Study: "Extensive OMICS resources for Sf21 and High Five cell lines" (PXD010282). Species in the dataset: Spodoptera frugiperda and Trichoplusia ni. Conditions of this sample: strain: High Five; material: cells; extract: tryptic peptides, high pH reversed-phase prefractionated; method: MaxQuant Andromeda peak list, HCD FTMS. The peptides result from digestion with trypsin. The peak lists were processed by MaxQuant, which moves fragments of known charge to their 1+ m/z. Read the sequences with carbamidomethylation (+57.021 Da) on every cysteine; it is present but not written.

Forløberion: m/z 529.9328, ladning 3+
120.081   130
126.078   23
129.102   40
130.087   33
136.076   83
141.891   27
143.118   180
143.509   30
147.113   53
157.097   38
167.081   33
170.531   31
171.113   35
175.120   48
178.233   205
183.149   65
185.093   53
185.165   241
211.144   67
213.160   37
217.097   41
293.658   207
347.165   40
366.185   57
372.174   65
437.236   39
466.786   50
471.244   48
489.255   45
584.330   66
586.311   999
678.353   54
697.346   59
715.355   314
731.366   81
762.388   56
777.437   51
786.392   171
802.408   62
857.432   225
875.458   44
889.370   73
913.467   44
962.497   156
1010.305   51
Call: VIEELM(+15.99)AAEPQWR
Estimated probability: 99%
Other contenders: none found
Mods: oxidation on M6; Monoisotopic mass: 1586.7763 Da; Error: +0.2 ppm; Intensity explained: 57%; Cleavages seen: 9 of 12; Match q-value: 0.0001
Peak identities: y1 175.120; a2 185.165; b2 213.160; y4 2+ 293.658; b4 471.244; y3 489.255; b5 584.330; y4 586.311; y5-H2O 697.346; y5 715.355; b6 731.366; y6 786.392; b7 802.408; y7 857.432